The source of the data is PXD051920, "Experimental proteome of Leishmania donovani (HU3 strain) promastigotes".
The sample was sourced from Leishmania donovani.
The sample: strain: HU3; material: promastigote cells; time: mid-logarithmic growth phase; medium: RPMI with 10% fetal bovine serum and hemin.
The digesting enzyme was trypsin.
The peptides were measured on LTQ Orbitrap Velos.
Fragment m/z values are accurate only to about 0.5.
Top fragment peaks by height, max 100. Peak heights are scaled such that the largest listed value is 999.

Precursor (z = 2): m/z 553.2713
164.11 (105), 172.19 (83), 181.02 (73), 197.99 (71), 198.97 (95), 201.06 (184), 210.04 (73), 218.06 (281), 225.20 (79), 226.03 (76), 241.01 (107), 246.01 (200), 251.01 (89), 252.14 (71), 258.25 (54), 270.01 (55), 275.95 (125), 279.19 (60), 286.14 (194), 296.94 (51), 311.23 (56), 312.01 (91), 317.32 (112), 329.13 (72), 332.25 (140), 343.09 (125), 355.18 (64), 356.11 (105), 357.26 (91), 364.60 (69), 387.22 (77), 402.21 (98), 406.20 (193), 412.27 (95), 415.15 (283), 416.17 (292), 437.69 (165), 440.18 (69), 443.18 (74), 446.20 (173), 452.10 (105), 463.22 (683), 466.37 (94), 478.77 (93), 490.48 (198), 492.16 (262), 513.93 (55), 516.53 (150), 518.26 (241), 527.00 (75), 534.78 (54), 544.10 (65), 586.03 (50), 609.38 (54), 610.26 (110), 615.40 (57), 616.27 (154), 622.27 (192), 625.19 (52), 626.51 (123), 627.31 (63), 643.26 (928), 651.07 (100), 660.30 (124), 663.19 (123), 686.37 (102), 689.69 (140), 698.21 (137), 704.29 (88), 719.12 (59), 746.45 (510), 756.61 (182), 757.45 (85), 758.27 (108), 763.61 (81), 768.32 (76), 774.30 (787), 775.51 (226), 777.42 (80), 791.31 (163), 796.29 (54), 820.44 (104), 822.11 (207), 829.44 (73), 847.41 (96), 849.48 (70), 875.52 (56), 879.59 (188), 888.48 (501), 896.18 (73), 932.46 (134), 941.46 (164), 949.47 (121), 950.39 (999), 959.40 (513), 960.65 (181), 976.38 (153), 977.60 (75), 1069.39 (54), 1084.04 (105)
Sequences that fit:
- REEEVMNAK | 99%
Mods: none | Mass error: +4.2 ppm | Intensity explained: 34% | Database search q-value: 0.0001 | Residues whose order the peaks leave open: E4-V5
Peaks accounted for:
y2-NH3	201.06
y2	218.06
a2	258.25
b2	286.14
y3	332.25
a3	387.22
b3	415.15
y4-NH3	446.20
y4	463.22
b5-H2O	625.19
b5	643.26
b6	774.30
y7	820.44
b7	888.48
b8-H2O	941.46
y8	949.47
b8	959.40